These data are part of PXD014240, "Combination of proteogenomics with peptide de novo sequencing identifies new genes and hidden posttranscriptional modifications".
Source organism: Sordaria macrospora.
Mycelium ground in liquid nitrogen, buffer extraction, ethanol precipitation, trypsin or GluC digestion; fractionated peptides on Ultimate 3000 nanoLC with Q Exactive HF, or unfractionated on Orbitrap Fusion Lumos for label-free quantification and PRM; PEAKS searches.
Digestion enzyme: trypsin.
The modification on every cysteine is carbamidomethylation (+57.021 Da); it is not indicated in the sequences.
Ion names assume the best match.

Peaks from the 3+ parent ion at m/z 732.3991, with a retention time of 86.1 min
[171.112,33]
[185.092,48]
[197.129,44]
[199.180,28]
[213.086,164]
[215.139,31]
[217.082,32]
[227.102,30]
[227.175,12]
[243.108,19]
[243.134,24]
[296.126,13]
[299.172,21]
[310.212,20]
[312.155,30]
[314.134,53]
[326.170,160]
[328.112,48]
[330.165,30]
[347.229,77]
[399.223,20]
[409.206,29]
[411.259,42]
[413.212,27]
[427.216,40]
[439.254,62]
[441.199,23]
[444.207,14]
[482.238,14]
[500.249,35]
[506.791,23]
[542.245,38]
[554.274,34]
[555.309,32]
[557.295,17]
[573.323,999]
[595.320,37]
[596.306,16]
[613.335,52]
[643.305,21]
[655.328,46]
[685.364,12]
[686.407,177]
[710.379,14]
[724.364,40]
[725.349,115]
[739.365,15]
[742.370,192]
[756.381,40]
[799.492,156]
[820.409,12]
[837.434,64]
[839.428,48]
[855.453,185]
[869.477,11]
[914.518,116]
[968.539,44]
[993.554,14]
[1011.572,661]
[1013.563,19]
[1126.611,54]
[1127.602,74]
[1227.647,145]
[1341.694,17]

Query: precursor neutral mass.
2194.175 Da; that is (m/z − 1.00728) times 3.

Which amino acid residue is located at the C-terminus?
Lysine, symbol K.

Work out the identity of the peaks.
y3 +SLK 347.229
y5 +PE 573.323
y6 +I 686.407
y7 +L 799.492
y8 +D 914.518
y9 +P 1011.572
y11 +TD 1227.647
b2 +VA 171.112
b3 +Q 299.172
b4 +N 413.212
b5 +S 500.249
b6 +I 613.335
b7 +E 742.370
b8 +I 855.453
b9 +I 968.539
y5-H2O 555.309
y9-H2O 993.554
b5-H2O 482.238
b6-H2O 595.320
b6-NH3 596.306
b7-H2O 724.364
b7-NH3 725.349
DP-CO internal 185.092
IT-H2O internal 197.129
II-CO internal 199.180
DP internal 213.086
IT internal 215.139
TD internal 217.082
PE internal 227.102
II internal 227.175
QN internal 243.108
IE internal 243.134
TDP-H2O internal 296.126
SIE-H2O internal 312.155
TDP internal 314.134
PDL internal 326.170
DPD internal 328.112
SIE internal 330.165
ITDP internal 427.216
PDLI internal 439.254
DPDL internal 441.199
NSIE internal 444.207

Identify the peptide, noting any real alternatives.
VAQNSIEIITDPDLIPESLK [0.99]

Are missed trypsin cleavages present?
No.

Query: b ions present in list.
b2, b3, b4, b5, b6, b7, b8 and b9.

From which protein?
F-box domain-containing protein (SMACR_03506, A0A8S8ZLG3), residues 595 to 614.

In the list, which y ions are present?
y3, y5, y6, y7, y8, y9 and y11.